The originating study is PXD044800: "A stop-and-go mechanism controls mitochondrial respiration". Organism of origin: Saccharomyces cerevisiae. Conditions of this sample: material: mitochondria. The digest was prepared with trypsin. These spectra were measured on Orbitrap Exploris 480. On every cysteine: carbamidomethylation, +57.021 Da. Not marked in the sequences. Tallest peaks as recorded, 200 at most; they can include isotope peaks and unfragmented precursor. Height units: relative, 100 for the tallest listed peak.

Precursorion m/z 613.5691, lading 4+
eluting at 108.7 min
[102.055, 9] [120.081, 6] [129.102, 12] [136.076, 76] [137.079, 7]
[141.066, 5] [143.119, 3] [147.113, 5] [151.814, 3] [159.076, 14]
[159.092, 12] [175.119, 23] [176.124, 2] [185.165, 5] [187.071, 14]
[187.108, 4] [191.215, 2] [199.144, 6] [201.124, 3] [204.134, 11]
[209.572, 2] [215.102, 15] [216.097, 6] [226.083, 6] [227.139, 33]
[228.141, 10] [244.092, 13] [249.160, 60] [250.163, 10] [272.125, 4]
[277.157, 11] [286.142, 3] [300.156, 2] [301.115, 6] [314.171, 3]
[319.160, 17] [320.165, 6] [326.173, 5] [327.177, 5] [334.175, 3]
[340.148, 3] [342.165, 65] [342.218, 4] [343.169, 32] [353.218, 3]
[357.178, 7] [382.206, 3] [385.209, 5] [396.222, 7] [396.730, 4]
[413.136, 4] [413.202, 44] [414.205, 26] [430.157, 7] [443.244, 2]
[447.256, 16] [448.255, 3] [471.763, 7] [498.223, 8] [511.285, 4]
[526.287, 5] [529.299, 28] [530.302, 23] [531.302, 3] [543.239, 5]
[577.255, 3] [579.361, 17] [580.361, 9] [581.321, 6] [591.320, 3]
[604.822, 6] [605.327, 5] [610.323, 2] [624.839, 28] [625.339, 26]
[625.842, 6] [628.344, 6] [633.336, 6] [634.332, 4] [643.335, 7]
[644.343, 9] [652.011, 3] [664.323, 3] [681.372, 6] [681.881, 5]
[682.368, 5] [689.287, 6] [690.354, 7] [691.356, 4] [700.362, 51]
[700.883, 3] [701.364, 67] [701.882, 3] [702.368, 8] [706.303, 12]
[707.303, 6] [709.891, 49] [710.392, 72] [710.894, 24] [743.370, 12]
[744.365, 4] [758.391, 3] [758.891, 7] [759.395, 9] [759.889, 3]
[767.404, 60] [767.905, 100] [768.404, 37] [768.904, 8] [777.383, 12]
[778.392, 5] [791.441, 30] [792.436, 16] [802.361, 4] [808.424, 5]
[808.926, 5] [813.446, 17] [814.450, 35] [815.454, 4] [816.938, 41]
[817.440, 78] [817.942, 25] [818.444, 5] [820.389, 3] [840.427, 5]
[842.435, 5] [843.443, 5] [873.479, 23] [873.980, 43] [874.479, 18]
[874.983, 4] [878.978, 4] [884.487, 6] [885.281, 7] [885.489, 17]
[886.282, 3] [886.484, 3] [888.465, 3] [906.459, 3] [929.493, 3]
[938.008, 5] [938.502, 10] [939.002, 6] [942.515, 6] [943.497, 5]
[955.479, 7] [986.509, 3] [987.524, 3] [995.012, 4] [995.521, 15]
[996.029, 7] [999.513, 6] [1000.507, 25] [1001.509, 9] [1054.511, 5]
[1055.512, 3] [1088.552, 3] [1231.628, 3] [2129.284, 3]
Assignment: YIGENELVDGISVRDPDYLKR [very strong]
Elemental formula: C108H171N29O36
Theoretical neutral mass: 2450.2442 Da
Precursor error: +1.3 ppm
Explained intensity: 52%
Source protein: MICOS subunit MIC26 (MIC26, P50087)
Organism: Saccharomyces cerevisiae
Measured neutral mass: 2450.247 Da
Order not fixed by the main ion series: Y1-I2, V13-R14, P16-D17, Y18-K20
Peak labels: 102.055: imm(E) | 136.076: imm(Y) | 137.079: imm(Y) 13C | 175.119: y1 | 176.124: y1 13C | 249.160: a2 | 250.163: a2 13C | 272.125: int VDG | 277.157: b2 | 300.156: int IGE | 301.115: int GEN | 334.175: b3 | 357.178: int NEL | 385.209: int LVDG | 396.222: y6^2 | 430.157: int GENE | 577.255: b5 | 579.361: y4 | 580.361: y4 13C | 581.321: y9^2 | 624.839: y10^2 | 625.339: y10^2 13C | 625.842: y10^2 13C2 | 681.372: y11^2 | 700.883: y12-H2O^2 | 706.303: b6 | 707.303: b6 13C | 709.891: y12^2 | 710.392: y12^2 13C | 710.894: y12^2 13C2 | 758.391: y13-H2O^2 | 758.891: y13-NH3^2 | 759.395: y13-NH3^2 13C | 767.404: y13^2 | 767.905: y13^2 13C | 768.404: y13^2 13C2 | 768.904: y13^2 13C3 | 791.441: y6 | 802.361: b7-NH3 | 808.424: y14-NH3^2 | 808.926: y14-NH3^2 13C | 816.938: y14^2 | 817.440: y14^2 13C | 817.942: y14^2 13C2 | 818.444: y14^2 13C3 | 873.479: y15^2 | 873.980: y15^2 13C | 874.479: y15^2 13C2 | 874.983: y15^2 13C3 | 888.465: y7-H2O | 906.459: y7 | 929.493: y16-NH3^2 | 938.008: y16^2 | 938.502: y16^2 13C | 939.002: y16^2 13C2 | 986.509: y17-NH3^2 | 995.012: y17^2 | 1231.628: y10-NH3